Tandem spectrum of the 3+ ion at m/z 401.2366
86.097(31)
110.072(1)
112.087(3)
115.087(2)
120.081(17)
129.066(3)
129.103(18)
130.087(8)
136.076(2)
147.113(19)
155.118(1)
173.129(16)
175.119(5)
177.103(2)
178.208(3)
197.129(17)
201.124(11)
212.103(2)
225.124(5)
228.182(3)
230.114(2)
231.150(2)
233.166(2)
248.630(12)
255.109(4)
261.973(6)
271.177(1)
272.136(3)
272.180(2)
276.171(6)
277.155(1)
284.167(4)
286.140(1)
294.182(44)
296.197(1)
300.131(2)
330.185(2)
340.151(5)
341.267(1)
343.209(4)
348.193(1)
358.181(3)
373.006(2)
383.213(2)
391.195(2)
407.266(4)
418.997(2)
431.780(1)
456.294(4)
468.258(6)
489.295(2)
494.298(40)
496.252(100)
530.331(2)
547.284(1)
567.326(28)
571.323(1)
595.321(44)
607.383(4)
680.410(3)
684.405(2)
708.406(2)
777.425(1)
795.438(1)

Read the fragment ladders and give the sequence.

The precursor m/z of 401.2366 at charge 3+ translates to a neutral mass of 1200.688 Da.

y ladder as read from the C-terminus, with water plus a proton (19.018) as the base:
y1 147.113: +128.095 = K
y2 294.182: +147.069 = F
y3 407.266: +113.084 = L/I
y4 494.298: +87.032 = S
y5 607.383: +113.085 = L/I
Last y ion to whole peptide (MH+): 594.31 = an unread stretch

Reading the b ions from the N-terminus, with a proton (1.007) as the start:
b 225.124: +224.117 = an unread stretch
b 340.151: +115.027 = D
b 496.252: +156.101 = R
b 595.321: +99.069 = V
b 708.406: +113.085 = L/I
b 795.438: +87.032 = S
Last b -> MH+ - H2O (whole peptide): 388.25 = an unread stretch

Result: [224.117]DRVLSLFK, incomplete where a mass is shown. I and L are not distinguished.

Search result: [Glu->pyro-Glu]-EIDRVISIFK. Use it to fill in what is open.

[Glu->pyro-Glu]-EI weighs 224.116, for the gap of 224.117.
Its calculated mass is 1200.687 Da, and the precursor gives 1200.688.

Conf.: almost certain, 99%
Marked peaks: 147.113 [y1]; 294.182 [y2]; 407.266 [y3]; 494.298 [y4]; 607.383 [y5]; 431.780 [y7(2+)]; 489.295 [y8(2+)]; 225.124 [b2]; 340.151 [b3]; 496.252 [b4]; 248.630 [b4(2+)]; 595.321 [b5]; 708.406 [b6]; 795.438 [b7]; 129.103 [y1-H2O]; 130.087 [y1-NH3]; 276.171 [y2-H2O]; 277.155 [y2-NH3]; 777.425 [b7-H2O]; 197.129 [a2]; 468.258 [a4]; 567.326 [a5]; 680.410 [a6]; 173.129 [int. IS-CO]; 201.124 [int. IS]; 272.136 [int. DR]; 330.185 [int. SIF-H2O]; 348.193 [int. SIF]; 456.294 [int. RVIS]; 86.097 [Imm-L/I]; 112.087 [Imm-R-NH3]; 120.081 [Imm-F]